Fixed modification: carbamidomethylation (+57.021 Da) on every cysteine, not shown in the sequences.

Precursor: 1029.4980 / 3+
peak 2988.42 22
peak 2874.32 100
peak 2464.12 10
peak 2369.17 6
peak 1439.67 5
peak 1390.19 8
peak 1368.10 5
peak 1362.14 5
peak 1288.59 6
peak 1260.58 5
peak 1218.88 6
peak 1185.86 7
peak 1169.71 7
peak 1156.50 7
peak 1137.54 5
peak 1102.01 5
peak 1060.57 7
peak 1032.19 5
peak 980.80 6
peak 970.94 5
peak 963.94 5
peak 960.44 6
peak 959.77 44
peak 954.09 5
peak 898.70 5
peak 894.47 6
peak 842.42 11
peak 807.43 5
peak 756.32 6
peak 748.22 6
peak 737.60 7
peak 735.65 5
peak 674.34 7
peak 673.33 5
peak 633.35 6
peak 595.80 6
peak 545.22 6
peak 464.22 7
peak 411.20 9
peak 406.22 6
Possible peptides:
1. VLPGQQYVYVLHANEPSPGEGDSNCVTR	about even, 50%
2. ATDVM[Oxidation]AHVAGFTVAHDVSARDWQMRNGK	less likely, 10%
3. anything else	about even, 40%
The evidence is split between these peptides.
Marked peaks (top candidate):
  411.20 int. PGQQ
  673.33 int. PGQQYV
  2464.12 y22
  2874.32 y26

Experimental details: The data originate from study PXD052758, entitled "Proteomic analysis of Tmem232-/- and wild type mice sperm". This one is from Mus musculus. Recorded for this sample: material: sperm from caudal epididymis; time: 8 weeks old; multiplexed genotypes: Tmem232 knockout and wild type. The sample was digested using trypsin. Spectra were acquired on timsTOF Pro. These are deconvoluted peaks, so an ion of higher charge, the precursor included, can appear at its 1+ m/z.